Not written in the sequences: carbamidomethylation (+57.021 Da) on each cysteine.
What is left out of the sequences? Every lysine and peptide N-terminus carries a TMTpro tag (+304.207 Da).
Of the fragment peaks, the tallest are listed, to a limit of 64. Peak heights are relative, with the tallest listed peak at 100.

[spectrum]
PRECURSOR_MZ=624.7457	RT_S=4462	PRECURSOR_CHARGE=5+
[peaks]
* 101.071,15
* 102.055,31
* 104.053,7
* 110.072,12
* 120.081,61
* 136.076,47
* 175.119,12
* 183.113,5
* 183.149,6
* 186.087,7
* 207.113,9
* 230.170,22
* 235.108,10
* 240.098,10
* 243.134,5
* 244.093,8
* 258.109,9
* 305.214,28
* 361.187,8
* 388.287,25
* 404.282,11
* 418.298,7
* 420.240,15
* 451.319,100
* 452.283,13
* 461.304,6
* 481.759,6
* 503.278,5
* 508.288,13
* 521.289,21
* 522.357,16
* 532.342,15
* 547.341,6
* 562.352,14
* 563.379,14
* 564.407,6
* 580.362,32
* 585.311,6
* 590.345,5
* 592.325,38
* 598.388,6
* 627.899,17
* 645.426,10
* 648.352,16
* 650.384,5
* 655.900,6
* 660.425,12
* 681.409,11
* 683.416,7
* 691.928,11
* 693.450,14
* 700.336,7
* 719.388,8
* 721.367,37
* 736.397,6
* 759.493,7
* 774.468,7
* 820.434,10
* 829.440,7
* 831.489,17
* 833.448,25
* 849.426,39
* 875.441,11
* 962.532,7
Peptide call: DTAEQIYAANENLQEKLEK
Assignment confidence: firm, 99%
Elemental formula: C118[13C]21H226N28[15N]6O45 | Calculated monoisotopic mass: 3118.6968 Da | Precursor mass error: -1.5 ppm | Share of listed intensity explained: 55% | Backbone bonds with an ion: 11 of 18
Fragment matches: 101.071 -> immonium Q; 102.055 -> immonium E; 136.076 -> immonium Y; 186.087 -> int AN; 207.113 -> int YA-CO; 235.108 -> int YA; 240.098 -> int EQ-H2O; 243.134 -> int LE; 244.093 -> int NE; 258.109 -> int EQ; 305.214 -> tag ion; 420.240 -> b1; 451.319 -> y1; 503.278 -> b2-H2O; 521.289 -> b2; 562.352 -> y2-H2O; 563.379 -> y4 2+; 580.362 -> y2; 592.325 -> b3; 627.899 -> y5 2+; 683.416 -> y6-NH3 2+; 691.928 -> y6 2+; 693.450 -> y3; 721.367 -> b4; 849.426 -> b5

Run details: Species: Arabidopsis thaliana. Conditions of this sample: material: seedlings; medium: MS solid medium. Protein digestion was performed with trypsin. Instrument: Q Exactive HF, HCD.